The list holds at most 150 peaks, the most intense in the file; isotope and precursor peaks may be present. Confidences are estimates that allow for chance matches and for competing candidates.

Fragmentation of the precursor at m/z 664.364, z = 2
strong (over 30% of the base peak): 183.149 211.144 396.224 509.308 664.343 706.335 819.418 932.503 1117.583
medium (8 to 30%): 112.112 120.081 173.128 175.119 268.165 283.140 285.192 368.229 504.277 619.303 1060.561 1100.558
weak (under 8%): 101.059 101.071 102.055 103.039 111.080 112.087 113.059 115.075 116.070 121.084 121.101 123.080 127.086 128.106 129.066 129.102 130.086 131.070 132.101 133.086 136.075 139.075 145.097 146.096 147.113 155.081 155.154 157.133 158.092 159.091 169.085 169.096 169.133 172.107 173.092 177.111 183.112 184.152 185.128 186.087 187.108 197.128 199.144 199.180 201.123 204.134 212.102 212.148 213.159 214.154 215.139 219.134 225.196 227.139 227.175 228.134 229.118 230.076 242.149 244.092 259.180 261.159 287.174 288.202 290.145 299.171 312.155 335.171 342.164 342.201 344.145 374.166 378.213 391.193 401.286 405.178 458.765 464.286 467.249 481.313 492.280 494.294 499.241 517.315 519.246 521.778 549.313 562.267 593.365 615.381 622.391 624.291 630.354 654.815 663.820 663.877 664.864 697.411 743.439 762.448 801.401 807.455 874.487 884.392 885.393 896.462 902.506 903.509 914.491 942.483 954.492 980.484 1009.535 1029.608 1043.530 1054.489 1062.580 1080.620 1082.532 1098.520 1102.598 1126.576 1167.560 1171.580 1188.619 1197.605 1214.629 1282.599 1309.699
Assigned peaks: y1 = 175.12, y2 = 290.15, y3 = 391.19, y4 = 504.28, y5 = 619.30, y6 = 706.34, y7 = 819.42, y8 = 932.50, y9 = 1060.56, y10 = 1117.58, y11 = 1188.62, b2 = 211.14, b3 = 268.17, b4 = 396.22, b5 = 509.31, b6 = 622.39, y1-NH3 = 158.09, y3-NH3 = 374.17, y7-H2O = 801.40, y8-H2O = 914.49, y9-NH3 = 1043.53, y9-H2O++ = 521.78, y10-NH3 = 1100.56, b4-H2O = 378.21, b5-NH3 = 492.28, a1 = 112.11, a2 = 183.15, a4 = 368.23, a5 = 481.31, internal AG = 129.07, internal LS-CO = 173.13, internal LS-H2O = 183.11, internal GQ = 186.09, internal LT-H2O = 197.13, internal LL-CO = 199.18, internal LS = 201.12, internal QL-CO = 214.15, internal LT = 215.14, internal LL = 227.18, internal DL = 229.12, internal QL = 242.15, internal GQL = 299.17, immonium Q = 101.07, immonium R-NH3 = 112.09, a2 iso1 = 184.15, b2 iso1 = 212.15
Suggested sequence: [+26.0157]-LAGQLLSDLTDR
Reliability: 90%
Monoisotopic mass: 1326.7143 Da; Cleavages seen: 11 of 11

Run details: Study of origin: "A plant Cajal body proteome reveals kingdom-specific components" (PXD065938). Organism(s): Nicotiana benthamiana. Sample conditions: material: leaf nuclear fractions and isolated Cajal bodies; extract: fluorescence-activated sorted nuclei and particles, crosslink reversed; method: label-free, Orbitrap Exploris 480, top20 HCD; pooled peak list. Digestion: trypsin. Multiply charged fragments may be listed at their singly charged m/z, since the data were charge-deconvoluted.